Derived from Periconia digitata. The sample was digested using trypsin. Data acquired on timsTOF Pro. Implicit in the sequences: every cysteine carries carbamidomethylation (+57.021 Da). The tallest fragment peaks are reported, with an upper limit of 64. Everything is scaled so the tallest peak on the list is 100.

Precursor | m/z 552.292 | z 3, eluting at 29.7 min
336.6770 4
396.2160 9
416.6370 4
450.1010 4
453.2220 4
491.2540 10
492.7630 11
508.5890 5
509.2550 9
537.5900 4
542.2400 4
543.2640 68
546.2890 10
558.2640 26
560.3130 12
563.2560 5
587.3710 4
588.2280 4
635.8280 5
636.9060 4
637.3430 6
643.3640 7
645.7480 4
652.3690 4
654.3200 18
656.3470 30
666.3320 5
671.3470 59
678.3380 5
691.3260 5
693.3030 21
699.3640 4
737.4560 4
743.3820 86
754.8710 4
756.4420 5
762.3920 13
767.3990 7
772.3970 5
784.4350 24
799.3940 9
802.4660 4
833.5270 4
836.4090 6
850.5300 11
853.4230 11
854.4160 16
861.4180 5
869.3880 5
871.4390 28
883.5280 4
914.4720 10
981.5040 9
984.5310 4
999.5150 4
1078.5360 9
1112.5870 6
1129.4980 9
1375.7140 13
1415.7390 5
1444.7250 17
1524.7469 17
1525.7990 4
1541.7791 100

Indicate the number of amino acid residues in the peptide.
Length: 14 residues.

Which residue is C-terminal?
K, that is, lysine.

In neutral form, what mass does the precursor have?
Evaluating 3 × (m/z − 1.00728) gives 1653.854 Da.

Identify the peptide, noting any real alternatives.
LPANFQLQSIVCHK (confidence 99%)

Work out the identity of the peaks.
1541.7791: y13, 743.3820: y6, 543.2640: y4, 671.3470: b6, 656.3470: y5, 871.4390: y7, 558.2640: int. PANFQ, 784.4350: b7, 654.3200: b6-NH3, 1444.7250: y12, 1524.7469: y13-NH3, 854.4160: y7-NH3, 762.3920: y13-H2O++, 492.7630: y8++, 853.4230: y7-H2O, 546.2890: p-H2O+++, 981.5040: b9-H2O, 396.2160: b4, 767.3990: b7-NH3, 1112.5870: y9, 678.3380: y11-H2O++, 754.8710: b13++, 999.5150: b9, 984.5310: y8

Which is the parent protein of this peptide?
Ubiquitin carboxyl-terminal hydrolase (PDIGIT_LOCUS8291, A0A9W4XVY7), residues 729 to 742.

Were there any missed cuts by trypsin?
Zero missed sites.

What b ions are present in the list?
b4, b6, b7, b9 and b13.